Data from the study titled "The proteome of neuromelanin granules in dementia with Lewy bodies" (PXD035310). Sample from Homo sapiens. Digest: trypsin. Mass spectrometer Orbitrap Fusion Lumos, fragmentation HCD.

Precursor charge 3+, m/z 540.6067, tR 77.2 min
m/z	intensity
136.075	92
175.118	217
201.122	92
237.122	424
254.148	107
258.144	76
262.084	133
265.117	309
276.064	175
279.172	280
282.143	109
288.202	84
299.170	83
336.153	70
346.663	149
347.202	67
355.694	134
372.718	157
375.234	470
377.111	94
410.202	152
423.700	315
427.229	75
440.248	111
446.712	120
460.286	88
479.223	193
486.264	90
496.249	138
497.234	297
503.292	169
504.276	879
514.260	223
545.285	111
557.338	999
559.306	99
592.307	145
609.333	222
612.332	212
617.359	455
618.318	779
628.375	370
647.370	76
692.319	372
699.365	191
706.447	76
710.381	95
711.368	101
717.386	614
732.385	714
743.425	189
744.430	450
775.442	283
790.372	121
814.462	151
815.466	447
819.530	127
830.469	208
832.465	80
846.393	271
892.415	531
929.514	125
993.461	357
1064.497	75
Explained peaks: 504.276 y4, 732.385 y6, 892.415 y7, 375.234 y3, 617.359 y5, 993.461 y8, 497.234 y8²⁺, 514.260 b4, 609.333 b5-H2O, 175.118 y1, 410.202 b3-NH3, 496.249 b4-H2O, 446.712 y7²⁺, 282.143 b2-NH3, 711.368 b6-NH3, 710.381 b6-H2O, 377.111 internal TC[Carbamidomethyl]D, 486.264 y4-H2O, 288.202 y2, 299.170 b2, 427.229 b3
Candidate peptides:
1. [Carbamidomethyl]-QLQSLTC[Carbamidomethyl]DLESLR, 60%
Observed mass: 1618.798 Da